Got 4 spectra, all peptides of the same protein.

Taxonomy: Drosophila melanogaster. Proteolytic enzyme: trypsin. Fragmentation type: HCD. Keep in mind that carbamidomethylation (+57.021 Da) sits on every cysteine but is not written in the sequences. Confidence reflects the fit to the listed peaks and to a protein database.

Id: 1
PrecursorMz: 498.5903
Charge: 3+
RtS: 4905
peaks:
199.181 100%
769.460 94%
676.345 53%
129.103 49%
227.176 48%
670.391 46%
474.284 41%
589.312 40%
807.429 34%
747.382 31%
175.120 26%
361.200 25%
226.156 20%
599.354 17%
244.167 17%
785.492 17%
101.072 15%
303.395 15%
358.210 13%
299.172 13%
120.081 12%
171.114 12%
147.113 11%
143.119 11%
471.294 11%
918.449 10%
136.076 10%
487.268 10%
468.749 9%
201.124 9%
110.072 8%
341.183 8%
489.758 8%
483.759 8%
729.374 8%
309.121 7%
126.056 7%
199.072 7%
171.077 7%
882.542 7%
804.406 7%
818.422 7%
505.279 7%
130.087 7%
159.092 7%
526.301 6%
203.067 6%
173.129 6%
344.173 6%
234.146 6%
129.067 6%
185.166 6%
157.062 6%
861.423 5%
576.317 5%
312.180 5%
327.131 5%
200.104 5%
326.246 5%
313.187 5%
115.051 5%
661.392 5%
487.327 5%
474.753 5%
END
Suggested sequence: KFQTAGGGASDIWR
Match confidence: very strong
Competing matches: none
Interpreted peaks: 101.07 -> imm(Q), 120.08 -> imm(F), 159.09 -> imm(W), 175.12 -> y_1, 344.17 -> y_2-17, 361.20 -> y_2, 474.28 -> y_3, 487.27 -> b_4-18, 505.28 -> b_4, 576.32 -> b_5, 589.31 -> y_4, 676.35 -> y_5, 729.37 -> b_8-18, 747.38 -> b_8, 804.41 -> y_7, 818.42 -> b_9, 861.42 -> y_8, 918.45 -> y_9
Looks chimeric with: LIVAQINPK, 2+, precursor 498.32. Ions: 147.11 -> y_1, 227.18 -> b_2, 244.17 -> y_2, 326.25 -> b_3, 358.21 -> y_3, 471.29 -> y_4, 599.35 -> y_5, 670.39 -> y_6, 769.46 -> y_7, 882.54 -> y_8

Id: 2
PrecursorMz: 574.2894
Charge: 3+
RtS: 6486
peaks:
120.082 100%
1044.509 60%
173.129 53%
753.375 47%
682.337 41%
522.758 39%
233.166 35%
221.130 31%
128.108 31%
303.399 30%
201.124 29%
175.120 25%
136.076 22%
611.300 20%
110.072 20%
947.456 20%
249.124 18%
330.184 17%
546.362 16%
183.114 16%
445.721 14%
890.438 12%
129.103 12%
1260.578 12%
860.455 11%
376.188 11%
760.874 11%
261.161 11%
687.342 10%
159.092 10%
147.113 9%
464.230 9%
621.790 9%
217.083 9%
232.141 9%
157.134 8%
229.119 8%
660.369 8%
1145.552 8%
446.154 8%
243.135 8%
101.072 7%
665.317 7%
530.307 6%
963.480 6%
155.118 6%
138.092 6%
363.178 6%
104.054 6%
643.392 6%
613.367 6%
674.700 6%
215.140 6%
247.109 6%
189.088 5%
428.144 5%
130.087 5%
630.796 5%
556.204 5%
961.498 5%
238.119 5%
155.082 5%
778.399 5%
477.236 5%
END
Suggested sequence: VTFLDTPGHAAFSAMR
Match confidence: very strong
Competing matches: none
Interpreted peaks: 104.05 -> imm(M), 110.07 -> imm(H), 120.08 -> imm(F), 155.08 -> internal-PG, 173.13 -> a_2, 175.12 -> y_1, 183.11 -> b_2-18, 189.09 -> internal-DT-28, 201.12 -> b_2, 217.08 -> internal-DT, 221.13 -> internal-TF-28, 229.12 -> internal-LD, 233.17 -> internal-FL-28, 249.12 -> internal-TF, 261.16 -> internal-FL, 330.18 -> b_3-18, 363.18 -> internal-PGHA, 376.19 -> internal-FLD, 445.72 -> y_8(2+), 464.23 -> y_4, 477.24 -> internal-TFLD, 522.76 -> y_10(2+), 611.30 -> y_5, 621.79 -> y_12-18(2+), 630.80 -> y_12(2+), 665.32 -> y_6-17, 682.34 -> y_6, 687.34 -> y_13(2+), 753.38 -> y_7, 760.87 -> y_14(2+), 890.44 -> y_8, 947.46 -> y_9, 1044.51 -> y_10, 1145.55 -> y_11, 1260.58 -> y_12

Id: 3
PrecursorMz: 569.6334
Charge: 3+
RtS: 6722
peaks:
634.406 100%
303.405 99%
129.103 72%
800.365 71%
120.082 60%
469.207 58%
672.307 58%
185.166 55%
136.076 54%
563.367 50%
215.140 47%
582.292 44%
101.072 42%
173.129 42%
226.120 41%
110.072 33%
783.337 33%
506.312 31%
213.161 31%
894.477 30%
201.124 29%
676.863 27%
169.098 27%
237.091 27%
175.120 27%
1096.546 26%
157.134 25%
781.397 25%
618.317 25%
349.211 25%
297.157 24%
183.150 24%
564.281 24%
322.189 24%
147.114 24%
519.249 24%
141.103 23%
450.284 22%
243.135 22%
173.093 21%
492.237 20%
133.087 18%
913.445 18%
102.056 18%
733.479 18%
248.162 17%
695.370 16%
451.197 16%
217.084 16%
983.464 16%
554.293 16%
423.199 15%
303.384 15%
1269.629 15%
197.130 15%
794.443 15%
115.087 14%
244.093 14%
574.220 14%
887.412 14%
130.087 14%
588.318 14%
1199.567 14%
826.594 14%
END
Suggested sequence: VLPQAGDILQCYTTK
Match confidence: very strong
Competing matches: none
Interpreted peaks: 101.07 -> imm(Q), 129.10 -> y_1-18, 130.09 -> y_1-17, 136.08 -> imm(Y), 147.11 -> y_1, 185.17 -> a_2, 213.16 -> b_2, 244.09 -> internal-AGD, 248.16 -> y_2, 297.16 -> internal-PQA, 349.21 -> y_3, 469.21 -> internal-PQAGD, 582.29 -> internal-PQAGDI, 672.31 -> y_5, 783.34 -> y_6-17, 794.44 -> b_8, 800.37 -> y_6, 913.45 -> y_7, 1269.63 -> y_11

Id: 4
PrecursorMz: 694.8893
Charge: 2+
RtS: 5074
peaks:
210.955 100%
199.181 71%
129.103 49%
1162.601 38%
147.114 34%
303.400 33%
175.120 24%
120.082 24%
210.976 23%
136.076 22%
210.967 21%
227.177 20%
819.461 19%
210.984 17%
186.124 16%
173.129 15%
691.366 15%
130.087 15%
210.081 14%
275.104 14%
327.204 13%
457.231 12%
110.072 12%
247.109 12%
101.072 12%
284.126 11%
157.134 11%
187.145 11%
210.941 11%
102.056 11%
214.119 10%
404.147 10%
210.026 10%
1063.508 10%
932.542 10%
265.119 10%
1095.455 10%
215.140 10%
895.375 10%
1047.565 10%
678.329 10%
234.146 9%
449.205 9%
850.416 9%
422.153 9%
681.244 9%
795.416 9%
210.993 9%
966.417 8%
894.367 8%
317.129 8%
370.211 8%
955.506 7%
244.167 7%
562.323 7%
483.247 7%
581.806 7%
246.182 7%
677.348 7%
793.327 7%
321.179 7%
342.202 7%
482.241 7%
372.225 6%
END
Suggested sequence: LIDDLKEQLSSK
Match confidence: very strong
Competing matches: none
Interpreted peaks: 101.07 -> imm(Q), 102.06 -> imm(E), 129.10 -> y_1-18, 130.09 -> y_1-17, 147.11 -> y_1, 199.18 -> a_2, 227.18 -> b_2, 234.15 -> y_2, 321.18 -> y_3, 342.20 -> b_3, 457.23 -> b_4, 562.32 -> y_5, 581.81 -> y_10(2+), 691.37 -> y_6, 819.46 -> y_7, 932.54 -> y_8, 955.51 -> b_8, 1047.57 -> y_9, 1162.60 -> y_10

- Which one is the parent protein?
  RE37995p (mIF2, Q8MS23).

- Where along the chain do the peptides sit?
  KFQTAGGGASDIWR (61-74), VTFLDTPGHAAFSAMR (212-227), LIDDLKEQLSSK (571-582), VLPQAGDILQCYTTK (670-684).

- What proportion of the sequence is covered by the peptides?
  57 of 696 residues, which is 8%.